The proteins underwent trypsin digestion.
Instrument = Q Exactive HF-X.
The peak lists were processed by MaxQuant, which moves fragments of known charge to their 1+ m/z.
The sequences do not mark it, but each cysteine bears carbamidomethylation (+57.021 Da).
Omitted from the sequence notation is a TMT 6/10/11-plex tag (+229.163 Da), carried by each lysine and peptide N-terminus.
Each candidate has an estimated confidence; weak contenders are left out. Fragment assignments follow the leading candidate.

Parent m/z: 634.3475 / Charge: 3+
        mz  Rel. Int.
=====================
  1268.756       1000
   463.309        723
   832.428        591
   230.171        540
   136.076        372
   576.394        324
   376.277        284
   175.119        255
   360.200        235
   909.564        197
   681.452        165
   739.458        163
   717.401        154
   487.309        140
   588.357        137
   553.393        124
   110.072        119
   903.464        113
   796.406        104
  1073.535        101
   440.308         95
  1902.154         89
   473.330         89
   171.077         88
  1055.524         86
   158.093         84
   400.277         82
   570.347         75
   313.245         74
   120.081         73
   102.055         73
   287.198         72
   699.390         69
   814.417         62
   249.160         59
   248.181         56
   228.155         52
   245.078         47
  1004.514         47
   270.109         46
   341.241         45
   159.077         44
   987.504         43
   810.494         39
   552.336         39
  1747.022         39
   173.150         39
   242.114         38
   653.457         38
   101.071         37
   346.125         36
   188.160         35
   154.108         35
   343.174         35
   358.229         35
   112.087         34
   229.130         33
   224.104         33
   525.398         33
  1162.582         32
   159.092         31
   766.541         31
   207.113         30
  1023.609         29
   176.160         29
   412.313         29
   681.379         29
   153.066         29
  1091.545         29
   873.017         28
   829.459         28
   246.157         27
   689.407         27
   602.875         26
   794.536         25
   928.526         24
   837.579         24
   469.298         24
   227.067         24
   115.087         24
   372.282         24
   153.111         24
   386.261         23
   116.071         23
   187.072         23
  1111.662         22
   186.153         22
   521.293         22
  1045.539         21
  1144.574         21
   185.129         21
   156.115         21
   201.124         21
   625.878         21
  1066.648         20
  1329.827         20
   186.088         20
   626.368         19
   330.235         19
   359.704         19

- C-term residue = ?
  Lysine [K].

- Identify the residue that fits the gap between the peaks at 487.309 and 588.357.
  Subtraction gives 101.048, which matches the residue mass of threonine (T) (101.048).

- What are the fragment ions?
  - y1 +K, 376.277
- y2 +S, 463.309
- y3 +I, 576.394
- y4 +Y, 739.458
- y5 +A, 810.494
- b2 +GL, 400.277
- b3 +S, 487.309
- b4 +T, 588.357
- b5 +E, 717.401
- b6 +D, 832.428
- b7 +A, 903.464
- b8 +T, 1004.514
- b9 +S, 1091.545
- b10 +A, 1162.582
- b3-H2O, 469.298
- b4-H2O, 570.347
- b5-H2O, 699.390
- b6-H2O, 814.417
- b9-H2O, 1073.535
- b10-H2O, 1144.574
- a2, 372.282
- a5, 689.407
- internal SA, 159.077
- internal DA, 187.072
- internal LS, 201.124
- internal ED-H2O, 227.067
- internal ED, 245.078
- internal TED, 346.125
- immonium E, 102.055
- immonium Y, 136.076
- intact tag, 230.171

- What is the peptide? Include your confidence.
  GLSTEDATSAYISK (99%)

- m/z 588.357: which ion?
  The peak at m/z 588.357 comes from b4, that is, the first 4 residues (GLST), charge 1+.

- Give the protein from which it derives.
  Acyl-CoA-binding domain-containing protein 7 (ACBD7, Q8N6N7), residues 65 to 78.

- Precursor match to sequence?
  Computed m/z 634.3471, giving +0.6 ppm error.